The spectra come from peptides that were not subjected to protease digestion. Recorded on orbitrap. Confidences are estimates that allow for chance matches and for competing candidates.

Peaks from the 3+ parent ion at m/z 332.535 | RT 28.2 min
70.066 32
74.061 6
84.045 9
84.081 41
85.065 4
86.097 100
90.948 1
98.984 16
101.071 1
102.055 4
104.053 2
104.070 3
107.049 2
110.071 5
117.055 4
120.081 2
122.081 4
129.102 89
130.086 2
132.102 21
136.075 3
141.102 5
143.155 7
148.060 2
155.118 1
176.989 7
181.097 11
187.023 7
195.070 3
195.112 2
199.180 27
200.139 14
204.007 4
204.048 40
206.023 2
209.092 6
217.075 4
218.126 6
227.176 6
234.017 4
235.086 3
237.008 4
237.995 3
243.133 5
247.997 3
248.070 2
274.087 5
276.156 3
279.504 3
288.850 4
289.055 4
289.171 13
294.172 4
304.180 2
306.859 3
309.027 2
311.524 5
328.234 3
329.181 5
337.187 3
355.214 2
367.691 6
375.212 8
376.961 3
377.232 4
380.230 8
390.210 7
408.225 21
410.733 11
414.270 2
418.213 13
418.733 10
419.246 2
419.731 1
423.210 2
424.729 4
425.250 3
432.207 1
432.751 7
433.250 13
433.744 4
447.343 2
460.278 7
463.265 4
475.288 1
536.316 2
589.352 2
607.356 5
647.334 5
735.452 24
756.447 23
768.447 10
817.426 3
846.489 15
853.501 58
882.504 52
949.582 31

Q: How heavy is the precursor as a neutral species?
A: In daltons, 994.583, from (m/z − 1.00728) × 3.

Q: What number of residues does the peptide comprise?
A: Residues: 9.

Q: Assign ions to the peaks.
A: 132.102 y1 +L, 460.278 y4 +AKE, 209.092 b2 +(pyro)-QP, 337.187 b3 +K, 408.225 b4 +A, 536.316 b5 +K, 607.356 b6 +A, 304.180 b6^2, 735.452 b7 +K, 432.751 b8^2 +E, 243.133 y2-H2O, 390.210 b4-H2O, 589.352 b6-H2O, 846.489 b8-H2O, 84.045 a1, 181.097 a2, 380.230 a4, 328.234 internal KAK, 329.181 internal AKE, 70.066 P immonium, 84.081 K-NH3 immonium, 86.097 L/I immonium, 101.071 Q immonium, 102.055 E immonium

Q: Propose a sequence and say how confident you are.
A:
- (pyro)-QPKAKAKEL: high